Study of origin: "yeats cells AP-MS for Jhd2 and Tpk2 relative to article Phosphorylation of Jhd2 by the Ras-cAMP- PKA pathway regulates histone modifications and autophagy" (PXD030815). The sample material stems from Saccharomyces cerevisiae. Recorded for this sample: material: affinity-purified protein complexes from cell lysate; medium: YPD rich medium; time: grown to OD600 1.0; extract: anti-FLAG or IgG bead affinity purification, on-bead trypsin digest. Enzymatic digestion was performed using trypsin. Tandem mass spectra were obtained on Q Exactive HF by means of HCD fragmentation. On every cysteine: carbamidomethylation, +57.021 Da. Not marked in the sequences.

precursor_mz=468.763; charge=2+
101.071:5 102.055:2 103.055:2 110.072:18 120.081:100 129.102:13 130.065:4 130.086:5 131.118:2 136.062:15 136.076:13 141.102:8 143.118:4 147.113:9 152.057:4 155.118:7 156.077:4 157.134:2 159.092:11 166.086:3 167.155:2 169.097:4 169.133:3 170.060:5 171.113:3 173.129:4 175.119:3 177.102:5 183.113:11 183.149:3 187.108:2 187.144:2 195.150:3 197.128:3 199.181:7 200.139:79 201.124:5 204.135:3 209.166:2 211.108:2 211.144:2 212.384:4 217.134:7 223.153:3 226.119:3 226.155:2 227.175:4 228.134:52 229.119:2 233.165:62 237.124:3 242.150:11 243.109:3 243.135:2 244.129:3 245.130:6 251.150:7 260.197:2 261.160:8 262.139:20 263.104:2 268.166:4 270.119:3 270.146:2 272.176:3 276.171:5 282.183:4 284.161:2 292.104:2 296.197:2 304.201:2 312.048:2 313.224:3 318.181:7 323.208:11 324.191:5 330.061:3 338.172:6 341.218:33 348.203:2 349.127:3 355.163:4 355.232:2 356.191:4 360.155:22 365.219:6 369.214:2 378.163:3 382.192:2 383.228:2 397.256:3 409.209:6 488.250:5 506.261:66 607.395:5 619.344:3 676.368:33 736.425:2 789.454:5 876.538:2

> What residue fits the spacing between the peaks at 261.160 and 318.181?
With a residue mass of 57.021, glycine (G) matches the gap of 57.021.

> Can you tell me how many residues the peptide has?
Residues: 8.

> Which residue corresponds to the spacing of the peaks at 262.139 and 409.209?
For a gap of 147.070, the match is phenylalanine (F), with residue mass 147.068.

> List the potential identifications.
FIGLPFDK
Certainty: confident, 99%

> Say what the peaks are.
imm F = 120.08, y1-H2O = 129.10, y1-NH3 = 130.09, y1 = 147.11, a2 = 233.17, y2-H2O = 244.13, b2 = 261.16, y2 = 262.14, int. GLP = 268.17, b3 = 318.18, int. PFD = 360.16, y3 = 409.21, y4-H2O = 488.25, y4 = 506.26, y5 = 619.34, y6 = 676.37, y7 = 789.45

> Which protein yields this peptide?
Ribosome-associated complex subunit SSZ1 (SSZ1, P38788), residues 73 to 80.

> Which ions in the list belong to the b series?
b2 and b3.